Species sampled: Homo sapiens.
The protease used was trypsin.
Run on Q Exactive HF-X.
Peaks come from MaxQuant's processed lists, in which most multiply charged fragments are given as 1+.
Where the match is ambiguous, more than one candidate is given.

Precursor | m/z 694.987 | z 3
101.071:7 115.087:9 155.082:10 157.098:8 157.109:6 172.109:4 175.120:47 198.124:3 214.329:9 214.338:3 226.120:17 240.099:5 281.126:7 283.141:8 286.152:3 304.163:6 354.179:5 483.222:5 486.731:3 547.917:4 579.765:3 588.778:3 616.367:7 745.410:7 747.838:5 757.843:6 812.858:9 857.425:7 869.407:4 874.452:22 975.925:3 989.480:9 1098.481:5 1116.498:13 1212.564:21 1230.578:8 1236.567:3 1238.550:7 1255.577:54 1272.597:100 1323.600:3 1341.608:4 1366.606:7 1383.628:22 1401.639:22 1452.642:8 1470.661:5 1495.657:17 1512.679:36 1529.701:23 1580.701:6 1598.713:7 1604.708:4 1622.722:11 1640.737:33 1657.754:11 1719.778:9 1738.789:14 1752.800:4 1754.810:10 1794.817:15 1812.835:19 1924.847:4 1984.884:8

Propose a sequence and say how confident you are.
VGDGPQQEPGEDEERRER (confident)

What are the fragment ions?
175.120 (y1 +R), 304.163 (y2 +E), 616.367 (y4 +RR), 745.410 (y5 +E), 874.452 (y6 +E), 989.480 (y7 +D), 1272.597 (y10 +PGE), 1401.639 (y11 +E), 1529.701 (y12 +Q), 1657.754 (y13 +Q), 1754.810 (y14 +P), 157.098 (b2 +VG), 157.109 (y1-18), 286.152 (y2-18), 857.425 (y6-17), 486.731 (y7-17^2), 579.765 (y9-17^2), 1255.577 (y10-17), 1383.628 (y11-18), 1512.679 (y12-17), 1640.737 (y13-17), 1794.817 (y15-17), 155.082 (int. GP), 198.124 (int. PQ-28), 226.120 (int. PQ), 283.141 (int. GPQ), 354.179 (int. PQQ), 483.222 (int. PQQE), 101.071 (Imm-Q)

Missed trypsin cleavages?
2: after R15 and R16.

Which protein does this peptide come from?
Chloride intracellular channel protein 6 (CLIC6, Q96NY7), residues 359 to 376.

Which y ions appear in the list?
y1, y2, y4, y5, y6, y7, y10, y11, y12, y13 and y14.